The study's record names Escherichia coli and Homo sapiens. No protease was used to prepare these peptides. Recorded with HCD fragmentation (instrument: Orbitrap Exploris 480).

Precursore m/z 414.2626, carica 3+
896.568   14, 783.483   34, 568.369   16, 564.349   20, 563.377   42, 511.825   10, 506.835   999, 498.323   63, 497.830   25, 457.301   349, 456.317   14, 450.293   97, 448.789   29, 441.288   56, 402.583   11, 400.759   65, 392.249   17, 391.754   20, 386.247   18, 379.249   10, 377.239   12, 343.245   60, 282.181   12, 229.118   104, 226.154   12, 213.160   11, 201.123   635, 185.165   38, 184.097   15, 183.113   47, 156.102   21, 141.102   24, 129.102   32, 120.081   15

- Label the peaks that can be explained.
  185.165,int. LV-CO
201.123,a2
213.160,int. LV
229.118,b2
343.245,y5^2
391.754,y6-H2O^2
392.249,y6-NH3^2
400.759,y6^2
448.789,y7-NH3^2
457.301,y7^2
497.830,y8-H2O^2
498.323,y8-NH3^2
506.835,y8^2
563.377,y9^2
783.483,y6-NH3
896.568,y7-NH3

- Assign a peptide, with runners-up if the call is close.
  DLVLDRIRKL
ID confidence: very high

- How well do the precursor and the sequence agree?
  The calculated value is m/z 414.2627, and the resulting error is -0.3 ppm.

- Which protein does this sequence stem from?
  Tubulin alpha-1A chain (TUBA1A, Q71U36, Homo sapiens), residues 116 to 125 (other genes whose proteins hold it: 5).

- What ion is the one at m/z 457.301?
  The ion y7^2 gives the peak at m/z 457.301; it corresponds to the last 7 residues (LDRIRKL), charge 2+.

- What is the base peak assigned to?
  The identity of the m/z 506.835 peak is y8^2: the last 8 residues (VLDRIRKL), charge 2+.